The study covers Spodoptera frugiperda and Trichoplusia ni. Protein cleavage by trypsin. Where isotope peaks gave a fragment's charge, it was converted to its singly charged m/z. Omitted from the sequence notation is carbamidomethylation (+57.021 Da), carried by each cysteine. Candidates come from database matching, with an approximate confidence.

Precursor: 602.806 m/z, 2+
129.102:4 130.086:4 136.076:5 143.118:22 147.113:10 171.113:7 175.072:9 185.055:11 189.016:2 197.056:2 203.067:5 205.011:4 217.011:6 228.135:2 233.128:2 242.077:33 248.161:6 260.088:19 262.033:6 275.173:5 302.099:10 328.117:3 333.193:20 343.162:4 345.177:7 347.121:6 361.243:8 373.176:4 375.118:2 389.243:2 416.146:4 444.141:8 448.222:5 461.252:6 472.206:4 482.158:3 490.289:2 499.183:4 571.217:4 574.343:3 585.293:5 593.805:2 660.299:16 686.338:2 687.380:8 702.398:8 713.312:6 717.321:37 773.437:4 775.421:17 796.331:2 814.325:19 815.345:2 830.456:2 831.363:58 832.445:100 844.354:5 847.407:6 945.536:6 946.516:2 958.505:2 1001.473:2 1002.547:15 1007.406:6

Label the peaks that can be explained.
{"y_1 +K": 147.113, "y_2 +T": 248.161, "y_3 +L": 361.243, "y_4 +E": 490.289, "y_7 +GDI": 775.421, "y_8 +G": 832.445, "y_9 +L": 945.536, "y_10 +G": 1002.547, "b_2 +DS": 203.067, "b_3 +G": 260.088, "b_4 +L": 373.176, "y_1-H2O": 129.102, "y_1-NH3": 130.086, "b_2-H2O": 185.055, "b_3-H2O": 242.077, "a_2": 175.072, "a_4": 345.177, "parent-H2O++": 593.805, "int. GL-CO": 143.118, "int. GL": 171.113, "int. GLG": 228.135, "int. LGGD": 343.162}

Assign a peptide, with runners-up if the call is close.
DSGLGGDIELTK (0.99)

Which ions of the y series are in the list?
y1, y2, y3, y4, y7, y8, y9 and y10.